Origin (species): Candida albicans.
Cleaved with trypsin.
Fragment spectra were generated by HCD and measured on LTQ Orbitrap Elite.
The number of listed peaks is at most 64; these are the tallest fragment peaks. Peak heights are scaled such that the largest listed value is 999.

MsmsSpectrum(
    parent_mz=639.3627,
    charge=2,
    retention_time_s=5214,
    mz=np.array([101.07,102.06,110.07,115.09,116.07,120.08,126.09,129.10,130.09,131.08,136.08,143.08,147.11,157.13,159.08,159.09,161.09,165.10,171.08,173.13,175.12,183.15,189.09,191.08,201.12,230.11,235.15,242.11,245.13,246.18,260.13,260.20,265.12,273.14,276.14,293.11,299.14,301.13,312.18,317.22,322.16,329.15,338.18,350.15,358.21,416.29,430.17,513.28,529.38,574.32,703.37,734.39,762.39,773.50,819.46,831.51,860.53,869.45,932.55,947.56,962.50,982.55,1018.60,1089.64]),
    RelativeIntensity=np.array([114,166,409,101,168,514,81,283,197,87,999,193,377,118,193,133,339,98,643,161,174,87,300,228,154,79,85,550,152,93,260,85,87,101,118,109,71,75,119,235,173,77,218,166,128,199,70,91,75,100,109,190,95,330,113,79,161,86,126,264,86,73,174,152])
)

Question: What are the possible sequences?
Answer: TSAASSPFIVGLK 99%

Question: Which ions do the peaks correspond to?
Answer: y1 147.11, y2 260.20, y3 317.22, y4 416.29, y5 529.38, y7 773.50, y8 860.53, y9 947.56, y10 1018.60, y11 1089.64, b2 189.09, b3 260.13, y1-H2O 129.10, y1-NH3 130.09, b2-H2O 171.08, b3-H2O 242.11, a2 161.09, internal-AA-CO 115.09, internal-SA-CO 131.08, internal-AA 143.08, internal-SA 159.08, internal-SAA 230.11, internal-PF 245.13, internal-PFI 358.21, F immonium 120.08

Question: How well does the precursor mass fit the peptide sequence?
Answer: Error in ppm: +6.4 (calculated m/z 639.3586).

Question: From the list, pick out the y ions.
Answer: y1, y2, y3, y4, y5, y7, y8, y9, y10 and y11.